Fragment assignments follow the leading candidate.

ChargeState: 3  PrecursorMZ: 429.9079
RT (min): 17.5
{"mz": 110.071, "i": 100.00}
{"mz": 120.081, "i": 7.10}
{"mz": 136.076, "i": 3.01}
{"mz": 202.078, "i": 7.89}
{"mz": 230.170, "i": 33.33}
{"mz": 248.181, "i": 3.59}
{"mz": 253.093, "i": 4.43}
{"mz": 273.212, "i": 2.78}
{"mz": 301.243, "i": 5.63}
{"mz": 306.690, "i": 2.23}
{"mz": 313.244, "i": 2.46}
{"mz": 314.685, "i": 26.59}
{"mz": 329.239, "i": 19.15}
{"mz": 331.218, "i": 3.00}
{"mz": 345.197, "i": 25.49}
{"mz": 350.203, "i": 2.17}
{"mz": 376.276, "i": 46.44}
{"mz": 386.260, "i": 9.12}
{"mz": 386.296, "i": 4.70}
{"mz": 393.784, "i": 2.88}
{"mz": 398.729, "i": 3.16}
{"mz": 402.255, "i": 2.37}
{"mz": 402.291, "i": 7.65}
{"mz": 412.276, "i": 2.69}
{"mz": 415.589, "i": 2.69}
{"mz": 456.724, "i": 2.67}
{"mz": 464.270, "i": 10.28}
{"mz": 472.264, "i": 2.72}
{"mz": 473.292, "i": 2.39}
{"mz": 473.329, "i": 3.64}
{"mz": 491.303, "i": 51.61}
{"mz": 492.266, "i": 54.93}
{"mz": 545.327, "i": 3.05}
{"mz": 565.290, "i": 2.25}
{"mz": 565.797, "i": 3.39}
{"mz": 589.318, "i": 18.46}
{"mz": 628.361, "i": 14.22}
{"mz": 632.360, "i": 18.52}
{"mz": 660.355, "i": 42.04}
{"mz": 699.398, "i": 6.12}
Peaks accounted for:
y1 +K(tmt)	376.28
y2 +D	491.30
y3 +H	628.36
y3^2	314.69
y4 +A	699.40
y4^2	350.20
y5^2 +P	398.73
y6^2 +F	472.26
b1 +(tmt)-D	345.20
b2 +F	492.27
b3 +P	589.32
b4 +A	660.36
b6^2 +HD	456.72
y2-H2O	473.29
a2	464.27
a4	632.36
int(HD)	253.09
imm H	110.07
imm F	120.08
tag ion	230.17
Hits:
- (tmt)-DFPAHDK(tmt), probability 99%
Molecular formula: C53[13C]8H92N12[15N]2O16
Precursor error: -0.5 ppm
Matched intensity: 83%
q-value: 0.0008
Neutral mass: 1286.702 Da
Residues whose order the peaks leave open: none

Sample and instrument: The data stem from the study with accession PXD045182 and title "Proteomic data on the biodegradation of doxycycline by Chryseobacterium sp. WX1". The analysed material came from Chryseobacterium sp. P567. Sample details: strain: WX1; material: cells; time: 24 h; medium: doxycycline degradation medium. Digestion protease: trypsin. The mass spectrometer used was Orbitrap Exploris 480, with HCD as the fragmentation method.